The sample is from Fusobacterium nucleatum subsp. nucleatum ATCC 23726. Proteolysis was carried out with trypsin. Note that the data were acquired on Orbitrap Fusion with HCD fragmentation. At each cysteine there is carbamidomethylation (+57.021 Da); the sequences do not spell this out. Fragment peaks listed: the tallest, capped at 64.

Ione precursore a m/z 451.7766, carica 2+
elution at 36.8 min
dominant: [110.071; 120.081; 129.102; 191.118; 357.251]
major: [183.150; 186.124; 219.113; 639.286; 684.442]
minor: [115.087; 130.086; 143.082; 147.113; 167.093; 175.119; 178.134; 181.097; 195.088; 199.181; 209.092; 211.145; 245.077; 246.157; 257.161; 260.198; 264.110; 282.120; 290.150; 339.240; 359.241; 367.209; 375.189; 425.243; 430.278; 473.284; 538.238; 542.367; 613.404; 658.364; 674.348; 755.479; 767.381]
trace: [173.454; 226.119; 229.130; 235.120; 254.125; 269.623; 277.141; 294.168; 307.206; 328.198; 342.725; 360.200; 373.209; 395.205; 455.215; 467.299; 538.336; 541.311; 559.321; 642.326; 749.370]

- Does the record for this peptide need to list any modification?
  No, none.

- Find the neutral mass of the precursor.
  That works out to 901.539 Da: (m/z − 1.00728) × 2.

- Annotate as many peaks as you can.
  F immonium	120.08
y1-H2O	129.10
y3	357.25
a2	191.12
b2	219.11
GK internal	186.12
y7	684.44
PL-CO internal	183.15
y1	147.11
PL internal	211.15
y6	613.40
y5	542.37
y8	755.48
y1-NH3	130.09
b3	290.15
y2	260.20
AGK internal	257.16
y3-H2O	339.24
AA internal	143.08
AA-CO internal	115.09
y6^2+	307.21
y7^2+	342.73
AAGK internal	328.20

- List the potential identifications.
  FAAAGKPLK
Assignment confidence: 0.99

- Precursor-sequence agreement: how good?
  Calculated m/z 451.7765 implies an error of +0.1 ppm.

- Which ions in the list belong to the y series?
  y1, y2, y3, y5, y6, y7 and y8.

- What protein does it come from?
  Pyruvate synthase (nifJ, D5RDA3), residues 1026 to 1034.